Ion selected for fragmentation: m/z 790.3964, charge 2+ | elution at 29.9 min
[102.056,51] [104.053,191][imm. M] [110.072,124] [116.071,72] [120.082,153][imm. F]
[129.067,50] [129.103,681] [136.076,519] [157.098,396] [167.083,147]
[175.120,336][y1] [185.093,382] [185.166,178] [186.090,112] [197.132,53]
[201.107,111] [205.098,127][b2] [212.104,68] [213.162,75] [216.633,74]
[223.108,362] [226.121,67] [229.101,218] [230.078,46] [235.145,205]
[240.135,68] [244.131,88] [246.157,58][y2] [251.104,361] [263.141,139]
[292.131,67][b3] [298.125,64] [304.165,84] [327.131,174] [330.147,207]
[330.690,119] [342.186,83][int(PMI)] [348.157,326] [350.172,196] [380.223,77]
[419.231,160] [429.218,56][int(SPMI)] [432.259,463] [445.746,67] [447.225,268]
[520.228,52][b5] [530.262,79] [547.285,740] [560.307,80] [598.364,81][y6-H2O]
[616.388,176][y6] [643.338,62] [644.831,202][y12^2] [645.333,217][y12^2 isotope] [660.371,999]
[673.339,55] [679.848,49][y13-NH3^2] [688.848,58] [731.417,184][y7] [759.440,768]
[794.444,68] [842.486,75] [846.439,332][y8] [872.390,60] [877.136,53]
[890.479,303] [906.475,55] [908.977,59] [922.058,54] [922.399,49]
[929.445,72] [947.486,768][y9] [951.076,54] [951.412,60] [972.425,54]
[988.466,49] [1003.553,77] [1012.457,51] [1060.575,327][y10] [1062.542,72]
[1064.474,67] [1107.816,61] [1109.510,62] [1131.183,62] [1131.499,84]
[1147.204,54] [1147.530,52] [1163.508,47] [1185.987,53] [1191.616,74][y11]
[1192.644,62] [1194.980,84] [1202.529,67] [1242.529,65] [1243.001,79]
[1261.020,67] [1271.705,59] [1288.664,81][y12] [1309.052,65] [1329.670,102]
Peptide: FGSPMITN[Deamidated]DGVTIAR - confident
PTMs: deamidation on N8 | Molecular formula: C68H110N18O23S | Error: +4.5 ppm | Observed mass: 1578.778 Da

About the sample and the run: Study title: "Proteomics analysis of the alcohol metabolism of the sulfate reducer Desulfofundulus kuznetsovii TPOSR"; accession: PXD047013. The sample originates from Desulfofundulus sp. TPOSR. Experimental condition: strain: TPOSR (DSM 110707); genome: GCF_011393055.1; material: cells; treatment: lactate (20 mM) as electron donor; time: mid-exponential phase. Protease: trypsin. The spectra come from Orbitrap Exploris 480, and fragmentation was by HCD.